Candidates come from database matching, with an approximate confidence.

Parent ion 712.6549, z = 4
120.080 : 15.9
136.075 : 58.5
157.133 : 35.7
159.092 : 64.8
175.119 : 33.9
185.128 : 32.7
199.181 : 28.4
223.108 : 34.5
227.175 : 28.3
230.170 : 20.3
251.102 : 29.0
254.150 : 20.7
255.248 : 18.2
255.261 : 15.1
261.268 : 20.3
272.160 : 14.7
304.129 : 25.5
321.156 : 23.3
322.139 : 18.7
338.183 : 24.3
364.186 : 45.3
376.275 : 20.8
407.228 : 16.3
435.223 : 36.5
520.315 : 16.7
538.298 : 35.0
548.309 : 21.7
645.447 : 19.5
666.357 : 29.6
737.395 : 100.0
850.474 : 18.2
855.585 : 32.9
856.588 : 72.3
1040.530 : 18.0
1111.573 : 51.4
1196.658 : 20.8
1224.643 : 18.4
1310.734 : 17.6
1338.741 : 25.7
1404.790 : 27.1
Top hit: IASYLLIAGTSPTRPTLELIAQSLYR
How sure: strong, 90%
PTMs: none
Formula: C130H215N33O38
Matched intensity: 60%
Backbone bonds with an ion: 10 of 25
Protein's organism: Mytilus galloprovincialis
Measured neutral mass: 2846.590 Da
Stretches of unproven order: I1-A2, L6-L19, S23-L24
Annotated peaks: Y immonium at 136.075; a2 at 157.133; y1 at 175.119; b2 at 185.128; LL-CO internal at 199.181; SY-CO internal at 223.108; LL internal at 227.175; SY internal at 251.102; b3-H2O at 254.150; b3 at 272.160; ASY-H2O internal at 304.129; y2-NH3 at 321.156; ASY internal at 322.139; y2 at 338.183; SYL internal at 364.186; a4 at 407.228; b4 at 435.223; a5 at 520.315; y4 at 538.298; b5 at 548.309; y5 at 666.357; y6 at 737.395; y7 at 850.474

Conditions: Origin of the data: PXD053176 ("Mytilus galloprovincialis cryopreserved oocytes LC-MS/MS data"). The sample originates from Mytilus galloprovincialis. Sample conditions: material: oocytes; multiplexed conditions: seawater control, DMSO 1.5 M, ethylene glycol 1.5 M, each cryoprotectant with flash freezing or monitored slow freezing; fraction: 8. Proteins were digested with trypsin. Spectra were acquired on LTQ Orbitrap Elite.